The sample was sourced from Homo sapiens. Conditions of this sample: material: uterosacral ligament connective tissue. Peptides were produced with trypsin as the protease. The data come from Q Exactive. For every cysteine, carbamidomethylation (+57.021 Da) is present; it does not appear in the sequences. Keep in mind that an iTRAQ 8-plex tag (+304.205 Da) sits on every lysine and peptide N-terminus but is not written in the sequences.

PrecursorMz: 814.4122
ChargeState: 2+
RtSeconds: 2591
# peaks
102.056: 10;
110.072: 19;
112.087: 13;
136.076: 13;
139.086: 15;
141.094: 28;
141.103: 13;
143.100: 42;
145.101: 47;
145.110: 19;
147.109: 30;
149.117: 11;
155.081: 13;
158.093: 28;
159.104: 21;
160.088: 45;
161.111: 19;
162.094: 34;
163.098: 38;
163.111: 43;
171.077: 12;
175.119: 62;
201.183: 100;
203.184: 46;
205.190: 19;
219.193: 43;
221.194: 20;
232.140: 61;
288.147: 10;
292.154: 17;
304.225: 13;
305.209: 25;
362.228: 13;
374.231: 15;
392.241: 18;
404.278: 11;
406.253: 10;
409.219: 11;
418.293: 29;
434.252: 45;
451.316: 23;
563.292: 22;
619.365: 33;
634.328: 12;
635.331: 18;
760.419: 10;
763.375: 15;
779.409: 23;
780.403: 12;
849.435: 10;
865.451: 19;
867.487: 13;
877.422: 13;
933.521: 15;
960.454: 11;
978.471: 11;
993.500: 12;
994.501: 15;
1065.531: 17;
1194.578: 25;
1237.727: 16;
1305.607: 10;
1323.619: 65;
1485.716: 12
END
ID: EEAENTLQSFR
Est. probability: 99%
Close rivals: none
Formula: C62[13C]7H110N19[15N]O25 | Calculated monoisotopic mass: 1626.8156 Da | Precursor mass error: -3.5 ppm | Explained intensity: 22% | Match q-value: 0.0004 | Protein match: Vimentin (VIM, P08670) | Position in protein: 197-207 | Organism: Homo sapiens | Observed mass: 1626.810 Da | Residues whose order the peaks leave open: L7-Q8, S9-F10
Annotation: 102.056: E immonium | 112.087: R-NH3 immonium | 158.093: y1-NH3 | 175.119: y1 | 406.253: a1 | 409.219: y3 | 434.252: b1 | 563.292: b2 | 634.328: b3 | 763.375: b4 | 865.451: y7 | 877.422: b5 | 960.454: b6-H2O | 978.471: b6 | 994.501: y8 | 1065.531: y9 | 1194.578: y10